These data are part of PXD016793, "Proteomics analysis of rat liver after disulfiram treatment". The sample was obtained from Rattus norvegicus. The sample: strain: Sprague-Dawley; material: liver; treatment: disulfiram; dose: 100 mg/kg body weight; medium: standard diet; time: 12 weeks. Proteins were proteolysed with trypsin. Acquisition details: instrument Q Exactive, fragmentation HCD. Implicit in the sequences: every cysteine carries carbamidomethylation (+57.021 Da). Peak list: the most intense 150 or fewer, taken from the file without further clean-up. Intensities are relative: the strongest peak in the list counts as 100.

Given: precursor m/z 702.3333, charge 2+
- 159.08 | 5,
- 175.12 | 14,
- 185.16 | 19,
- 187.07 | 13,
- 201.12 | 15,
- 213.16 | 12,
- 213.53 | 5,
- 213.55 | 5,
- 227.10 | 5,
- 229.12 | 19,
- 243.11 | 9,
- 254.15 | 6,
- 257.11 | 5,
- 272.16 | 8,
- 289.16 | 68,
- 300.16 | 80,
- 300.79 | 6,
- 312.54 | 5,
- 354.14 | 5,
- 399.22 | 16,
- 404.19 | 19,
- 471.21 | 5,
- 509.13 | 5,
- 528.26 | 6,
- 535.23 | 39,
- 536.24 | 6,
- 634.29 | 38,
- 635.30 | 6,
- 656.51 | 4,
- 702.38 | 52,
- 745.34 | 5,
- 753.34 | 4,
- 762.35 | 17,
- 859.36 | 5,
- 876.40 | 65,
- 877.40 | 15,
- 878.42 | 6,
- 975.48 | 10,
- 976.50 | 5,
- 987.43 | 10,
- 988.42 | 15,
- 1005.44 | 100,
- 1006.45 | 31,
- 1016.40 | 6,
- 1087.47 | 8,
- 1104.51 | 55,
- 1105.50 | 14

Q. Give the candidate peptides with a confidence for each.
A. ADIVENQVMDNR (confidence 0.99)

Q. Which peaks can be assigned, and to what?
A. 159.08 is a2 | 175.12 is y1 | 185.16 is int(IV-CO) | 187.07 is b2 | 201.12 is int(DI-CO) | 213.16 is int(IV) | 229.12 is int(DI) | 243.11 is int(NQ) | 272.16 is a3 | 289.16 is y2 | 300.16 is b3 | 399.22 is b4 | 404.19 is y3 | 528.26 is b5 | 535.23 is y4 | 634.29 is y5 | 635.30 is y5+i | 753.34 is b7-NH3 | 762.35 is y6 | 876.40 is y7 | 877.40 is y7+i | 987.43 is y8-H2O | 988.42 is y8-NH3 | 1005.44 is y8 | 1006.45 is y8+i | 1104.51 is y9 | 1105.50 is y9+i

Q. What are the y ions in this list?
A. y1, y2, y3, y4, y5, y6, y7, y8 and y9.

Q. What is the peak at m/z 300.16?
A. m/z 300.16, ion b3, the first 3 residues (ADI), charge 1+.

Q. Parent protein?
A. Glutathione S-transferase Mu 1 (Gstm1, P04905), residues 97 to 108 (not unique: other genes encoding it, 2).

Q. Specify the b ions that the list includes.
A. b2, b3, b4 and b5.